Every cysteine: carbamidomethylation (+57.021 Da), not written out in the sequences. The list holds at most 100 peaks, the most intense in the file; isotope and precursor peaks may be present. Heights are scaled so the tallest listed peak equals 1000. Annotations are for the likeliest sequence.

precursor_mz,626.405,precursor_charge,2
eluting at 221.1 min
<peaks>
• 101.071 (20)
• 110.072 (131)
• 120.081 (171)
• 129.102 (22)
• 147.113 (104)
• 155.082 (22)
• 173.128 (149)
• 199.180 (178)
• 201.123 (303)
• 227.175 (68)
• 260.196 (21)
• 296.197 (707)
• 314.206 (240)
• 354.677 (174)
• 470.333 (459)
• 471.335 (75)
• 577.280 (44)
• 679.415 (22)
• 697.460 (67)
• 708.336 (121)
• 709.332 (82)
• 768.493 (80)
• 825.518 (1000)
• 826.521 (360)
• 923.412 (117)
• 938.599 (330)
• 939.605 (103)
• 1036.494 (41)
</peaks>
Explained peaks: 147.113: y1, 260.196: y2, 470.333: y4, 697.460: y6, 768.493: y7, 825.518: y8, 938.599: y9, 201.123: b2, 314.206: b3, 129.102: y1-H2O, 296.197: b3-H2O, 173.128: a2, 199.180: int LL-CO, 227.175: int LL, 471.335: y4 M+1, 826.521: y8 M+1, 939.605: y9 M+1
Possible peptides:
#1 LSLLGANLPLLK [99%]
Mods: none
Monoisotopic mass: 1250.7962 Da
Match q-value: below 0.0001
Protein: Glutamate--cysteine ligase (gshA, Q88R90)
Order not shown by the fragments: L1-S2, N7-L8, P9-L10

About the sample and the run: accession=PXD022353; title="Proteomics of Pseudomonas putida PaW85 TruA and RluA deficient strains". In terms of species, the sample is from Pseudomonas putida KT2440. Recorded for this sample: strain: PaW85 (KT2440 isogenic); material: whole cells; genotype: wild type; medium: M9 glucose + casamino acids; time: mid-log phase. The proteins had been digested by trypsin. Acquisition instrument: LTQ Orbitrap XL.